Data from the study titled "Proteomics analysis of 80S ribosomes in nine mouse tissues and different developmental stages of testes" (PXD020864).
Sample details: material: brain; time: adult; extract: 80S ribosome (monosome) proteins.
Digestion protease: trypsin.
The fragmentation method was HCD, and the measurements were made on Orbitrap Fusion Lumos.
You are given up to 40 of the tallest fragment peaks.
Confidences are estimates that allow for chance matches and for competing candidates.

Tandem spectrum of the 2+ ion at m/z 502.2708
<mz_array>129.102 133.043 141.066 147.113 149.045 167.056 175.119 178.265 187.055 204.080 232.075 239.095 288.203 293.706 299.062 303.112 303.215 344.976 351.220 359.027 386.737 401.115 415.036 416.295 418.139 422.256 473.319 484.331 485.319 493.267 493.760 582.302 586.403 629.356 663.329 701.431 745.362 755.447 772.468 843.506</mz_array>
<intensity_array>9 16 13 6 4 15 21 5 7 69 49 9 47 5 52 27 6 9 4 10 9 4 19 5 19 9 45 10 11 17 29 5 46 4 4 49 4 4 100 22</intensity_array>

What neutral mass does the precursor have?
With 1.00728 as the proton mass, (m/z − 1.00728) × 2 = 1002.527 Da.

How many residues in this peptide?
9 amino acid residues.

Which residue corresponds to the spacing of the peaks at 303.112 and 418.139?
The gap is 115.027, which matches aspartate (D), residue mass 115.027.

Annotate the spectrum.
133.043 is a1, 175.119 is y1, 204.080 is a2, 232.075 is b2, 293.706 is y5²⁺, 303.112 is b3, 303.215 is y2, 351.220 is y6²⁺, 386.737 is y7²⁺, 416.295 is y3, 418.139 is b4, 422.256 is y8²⁺, 473.319 is y4, 493.267 is parent-H2O²⁺, 493.760 is parent-NH3²⁺, 586.403 is y5, 701.431 is y6, 755.447 is y7-NH3, 772.468 is y7, 843.506 is y8

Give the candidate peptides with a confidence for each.
#1 C(cam)AADLGLKR	0.99